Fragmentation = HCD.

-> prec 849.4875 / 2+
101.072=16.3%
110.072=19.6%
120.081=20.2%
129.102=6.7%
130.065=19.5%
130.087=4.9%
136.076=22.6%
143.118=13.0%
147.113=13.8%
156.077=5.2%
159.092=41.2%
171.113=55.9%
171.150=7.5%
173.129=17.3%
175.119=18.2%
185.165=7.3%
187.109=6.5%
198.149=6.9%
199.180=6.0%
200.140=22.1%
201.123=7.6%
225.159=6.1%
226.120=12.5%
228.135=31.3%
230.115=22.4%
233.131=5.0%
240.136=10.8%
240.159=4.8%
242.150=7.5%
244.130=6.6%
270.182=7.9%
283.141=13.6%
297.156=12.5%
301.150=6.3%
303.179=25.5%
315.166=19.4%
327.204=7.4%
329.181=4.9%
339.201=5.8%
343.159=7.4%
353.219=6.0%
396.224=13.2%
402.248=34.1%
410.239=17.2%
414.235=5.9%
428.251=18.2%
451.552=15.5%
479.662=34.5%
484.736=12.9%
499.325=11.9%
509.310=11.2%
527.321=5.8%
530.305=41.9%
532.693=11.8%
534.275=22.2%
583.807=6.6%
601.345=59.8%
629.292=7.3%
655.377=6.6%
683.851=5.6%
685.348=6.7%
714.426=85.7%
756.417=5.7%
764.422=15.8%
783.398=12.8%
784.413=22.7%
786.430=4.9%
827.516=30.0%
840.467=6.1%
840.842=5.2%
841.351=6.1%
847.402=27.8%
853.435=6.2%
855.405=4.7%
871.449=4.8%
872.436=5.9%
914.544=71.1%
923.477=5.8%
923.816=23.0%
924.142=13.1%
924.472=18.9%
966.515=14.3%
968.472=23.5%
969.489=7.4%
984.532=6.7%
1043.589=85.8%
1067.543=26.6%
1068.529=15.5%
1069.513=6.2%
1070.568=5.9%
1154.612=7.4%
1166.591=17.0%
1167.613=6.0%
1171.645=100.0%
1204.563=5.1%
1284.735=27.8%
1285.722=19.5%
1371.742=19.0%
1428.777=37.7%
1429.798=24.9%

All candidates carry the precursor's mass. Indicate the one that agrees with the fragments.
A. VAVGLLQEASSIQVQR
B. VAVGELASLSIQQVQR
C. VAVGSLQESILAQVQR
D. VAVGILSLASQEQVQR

C fits best. Ion matches (b and y): 10 for A, 11 for B, 23 for C and 10 for D.

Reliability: 0.99
Peak annotations:
175.119  y(1)+
303.179  y(2)+
402.248  y(3)+
530.305  y(4)+
601.345  y(5)+
714.426  y(6)+
827.516  y(7)+
914.544  y(8)+
1043.589  y(9)+
1171.645  y(10)+
1284.735  y(11)+
1371.742  y(12)+
1428.777  y(13)+
764.422  y(14)++
171.113  b(2)+
270.182  b(3)+
327.204  b(4)+
414.235  b(5)+
527.321  b(6)+
655.377  b(7)+
784.413  b(8)+
871.449  b(9)+
984.532  b(10)+
1154.612  y(10)-NH3+
396.224  b(5)-H2O+
509.310  b(6)-H2O+
853.435  b(9)-H2O+
966.515  b(10)-H2O+
143.118  a(2)+
499.325  a(6)+
840.467  prec-H2O++
173.129  internal SL-CO
200.140  internal QV-CO
201.123  internal SL
226.120  internal VGS-H2O
228.135  internal QV
242.150  internal LQ
244.130  internal VGS
315.166  internal AVGS
329.181  internal SLQ
101.072  Imm-Q